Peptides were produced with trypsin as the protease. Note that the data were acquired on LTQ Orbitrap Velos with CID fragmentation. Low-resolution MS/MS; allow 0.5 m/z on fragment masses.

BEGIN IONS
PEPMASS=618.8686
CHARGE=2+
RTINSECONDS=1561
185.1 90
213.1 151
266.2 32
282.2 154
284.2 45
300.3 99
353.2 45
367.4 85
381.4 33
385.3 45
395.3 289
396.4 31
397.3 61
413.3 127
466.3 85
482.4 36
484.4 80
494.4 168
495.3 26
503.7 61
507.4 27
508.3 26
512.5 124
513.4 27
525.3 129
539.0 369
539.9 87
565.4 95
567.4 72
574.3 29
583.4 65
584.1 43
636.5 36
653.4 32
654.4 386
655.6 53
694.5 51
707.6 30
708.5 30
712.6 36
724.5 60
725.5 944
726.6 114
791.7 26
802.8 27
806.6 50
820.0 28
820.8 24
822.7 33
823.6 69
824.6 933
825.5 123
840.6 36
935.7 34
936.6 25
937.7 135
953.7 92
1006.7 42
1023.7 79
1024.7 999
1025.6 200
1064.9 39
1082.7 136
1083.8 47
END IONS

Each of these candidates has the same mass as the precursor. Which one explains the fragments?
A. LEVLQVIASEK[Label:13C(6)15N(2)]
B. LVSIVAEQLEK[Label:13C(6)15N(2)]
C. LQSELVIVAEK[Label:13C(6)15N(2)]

Option B, LVSIVAEQLEK[Label:13C(6)15N(2)].

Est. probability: 0.99
Ions assigned:
284.2 → y2 +EK[Label:13C(6)15N(2)]
397.3 → y3 +L
525.3 → y4 +Q
654.4 → y5 +E
725.5 → y6 +A
824.6 → y7 +V
937.7 → y8 +I
1024.7 → y9 +S
213.1 → b2 +LV
300.3 → b3 +S
512.5 → b5 +IV
583.4 → b6 +A
712.6 → b7 +E
840.6 → b8 +Q
953.7 → b9 +L
1082.7 → b10 +E
266.2 → y2-H2O
507.4 → y4-H2O
636.5 → y5-H2O
707.6 → y6-H2O
806.6 → y7-H2O
1006.7 → y9-H2O
282.2 → b3-H2O
395.3 → b4-H2O
494.4 → b5-H2O
565.4 → b6-H2O
694.5 → b7-H2O
822.7 → b8-H2O
823.6 → b8-NH3
935.7 → b9-H2O
385.3 → a4
484.4 → a5
495.3 → b5-H2O M+1
513.4 → b5 M+1
655.6 → y5 M+1
726.6 → y6 M+1
825.5 → y7 M+1
1025.6 → y9 M+1
1083.8 → b10 M+1